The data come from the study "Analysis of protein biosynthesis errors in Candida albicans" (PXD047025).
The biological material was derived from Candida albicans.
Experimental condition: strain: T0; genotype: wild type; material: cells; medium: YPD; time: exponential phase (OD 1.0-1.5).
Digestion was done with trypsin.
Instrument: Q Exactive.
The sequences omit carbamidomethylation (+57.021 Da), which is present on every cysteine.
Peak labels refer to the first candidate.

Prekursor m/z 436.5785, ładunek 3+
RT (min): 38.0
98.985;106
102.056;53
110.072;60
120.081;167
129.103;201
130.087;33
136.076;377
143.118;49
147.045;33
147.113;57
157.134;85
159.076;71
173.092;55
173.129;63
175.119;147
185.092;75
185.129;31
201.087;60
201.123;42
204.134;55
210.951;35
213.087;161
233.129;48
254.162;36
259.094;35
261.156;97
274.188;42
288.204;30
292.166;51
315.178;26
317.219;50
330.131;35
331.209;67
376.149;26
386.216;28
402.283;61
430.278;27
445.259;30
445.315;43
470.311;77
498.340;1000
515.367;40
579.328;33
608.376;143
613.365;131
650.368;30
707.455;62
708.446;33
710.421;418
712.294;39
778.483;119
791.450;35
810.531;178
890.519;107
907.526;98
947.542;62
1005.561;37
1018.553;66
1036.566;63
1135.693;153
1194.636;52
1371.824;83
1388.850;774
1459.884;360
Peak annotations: 102.056 immonium E, 129.103 y1-H2O, 130.087 y1-NH3, 136.076 immonium Y, 147.113 y1, 173.129 a2, 201.123 b2, 204.134 y2, 317.219 y3, 445.259 y8-H2O²⁺, 445.315 y4, 608.376 y5, 778.483 y7, 907.526 y8, 1018.553 y9-H2O, 1036.566 y9, 1194.636 y11
Shortlist:
- ISAEEAVYKLGK (confidence 99%)
Molecular formula: C59H98N14O19 | Monoisotopic mass: 1306.7133 Da | Error: +0.3 ppm | Intensity explained: 22% | Cleavages seen: 10 of 11 | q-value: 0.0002 | Protein: Small ribosomal subunit protein eS4 (RPS4, P47837) | Position in protein: 114-125 | Organism: Candida albicans | Neutral mass: 1306.714 Da